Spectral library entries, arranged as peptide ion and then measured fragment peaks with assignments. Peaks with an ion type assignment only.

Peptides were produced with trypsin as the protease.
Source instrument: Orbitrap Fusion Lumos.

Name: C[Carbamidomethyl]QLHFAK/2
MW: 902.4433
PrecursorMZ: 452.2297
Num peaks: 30
110.0711 100 immonium H
120.0808 42 immonium F
129.1020 71 y1-H2O
130.0861 51 y1-NH3
133.0429 55 a1
147.1126 87 y1
218.1491 50 y2
223.1554 8 int(LH-CO)
251.1502 34 int(LH)
257.1400 16 int(HF-CO)
270.1241 8 b4^2+
272.0685 15 b2-NH3
285.1350 33 int(HF)
289.0956 59 b2
363.7012 9 y6-NH3^2+
365.2178 72 y3
384.1673 12 b3-H2O
398.2182 37 int(LHF)
402.1805 28 b3
469.2567 7 int(LHFA)
502.2757 43 y4
511.2433 14 a4
522.2101 24 b4-NH3
539.2405 26 b4
615.3585 55 y5
658.3101 12 a5
668.2959 8 b5-H2O
669.2827 13 b5-NH3
686.3069 19 b5
726.3957 20 y6-NH3
ID confidence: 99%